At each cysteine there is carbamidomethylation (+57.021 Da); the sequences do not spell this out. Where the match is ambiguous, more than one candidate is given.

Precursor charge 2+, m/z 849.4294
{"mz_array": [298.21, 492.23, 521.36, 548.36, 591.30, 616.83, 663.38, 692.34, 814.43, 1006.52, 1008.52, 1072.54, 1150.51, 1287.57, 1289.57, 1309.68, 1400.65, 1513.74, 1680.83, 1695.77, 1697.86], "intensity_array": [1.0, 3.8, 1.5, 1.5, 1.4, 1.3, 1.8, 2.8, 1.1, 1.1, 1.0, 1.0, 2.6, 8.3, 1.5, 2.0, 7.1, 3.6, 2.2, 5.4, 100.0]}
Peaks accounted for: y4 (492.23) | y5 (591.30) | y6 (692.34) | y10 (1150.51) | y11 (1287.57) | y12 (1400.65) | y13 (1513.74) | b3 (298.21) | b5 (548.36) | b6 (663.38) | b9 (1006.52) | precursor (1697.86)
Sequences that fit:
#1 ALILHDDEVTVTEDK (prob. 0.99)
Modified residues: none | Molecular formula: C73H120N18O28 | Mass error: -4.5 ppm | Cleavages seen: 8 of 14 | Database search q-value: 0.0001 | Observed mass: 1696.844 Da | Peptide ends: one end was not made by the enzyme | Order not fixed by the main ion series: A1-L2, D7-V9, T12-K15

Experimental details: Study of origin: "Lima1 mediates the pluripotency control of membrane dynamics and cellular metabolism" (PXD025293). The analysed material came from Mus musculus. Proteins were subjected to digestion with trypsin. Run on timsTOF Pro. Charge deconvolution was applied to those fragments whose charge was readable.